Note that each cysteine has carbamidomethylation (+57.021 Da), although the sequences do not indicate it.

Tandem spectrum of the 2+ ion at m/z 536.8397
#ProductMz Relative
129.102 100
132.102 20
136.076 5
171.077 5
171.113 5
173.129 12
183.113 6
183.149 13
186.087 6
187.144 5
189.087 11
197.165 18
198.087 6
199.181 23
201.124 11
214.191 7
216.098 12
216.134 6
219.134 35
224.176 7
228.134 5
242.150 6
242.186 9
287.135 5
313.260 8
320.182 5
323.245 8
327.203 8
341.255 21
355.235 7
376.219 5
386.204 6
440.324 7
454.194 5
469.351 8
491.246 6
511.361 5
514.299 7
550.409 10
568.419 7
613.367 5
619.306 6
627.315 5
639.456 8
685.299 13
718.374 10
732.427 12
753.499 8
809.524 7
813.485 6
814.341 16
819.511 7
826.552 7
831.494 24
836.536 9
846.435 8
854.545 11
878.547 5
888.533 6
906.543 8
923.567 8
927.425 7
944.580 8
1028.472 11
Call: KIVKVANTSL (firm, 99%)
Calculated monoisotopic mass: 1071.6652 Da
Backbone bonds with an ion: 9 of 9
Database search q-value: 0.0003
From protein: Small ribosomal subunit protein uS12 (rps-23, Q19877)
Location: 121-130
Neutral mass: 1071.665 Da
Order taken from the database: none
Assignments:
mz,ion
132.102,y1
201.124,y2-H2O
214.191,a2
219.134,y2
224.176,b2-H2O
242.186,b2
287.135,int. ANT
313.260,a3
320.182,y3
323.245,b3-H2O
341.255,b3
386.204,int. VANT
440.324,int. IVKV
469.351,b4
550.409,b5-H2O
568.419,b5
639.456,b6
732.427,y7
753.499,b7
813.485,y8-H2O
826.552,a8
831.494,y8
836.536,b8-H2O
854.545,b8
923.567,b9-H2O
944.580,y9

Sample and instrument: Source organism: Caenorhabditis elegans. Experimental condition: strain: syp-4::ha(ie29); gfp::cosa-1(meIs8); genotype: HA-tagged SYP-4, GFP-tagged COSA-1; material: meiotic nuclei from germline; time: young adult (48 hours after L1); medium: peptone-enriched nematode growth medium with E. coli OP50; treatment: bait: anti-HA antibody (SYP-4::HA); extract: anti-HA immunoprecipitation, in-gel digestion. The protease used was chymotrypsin.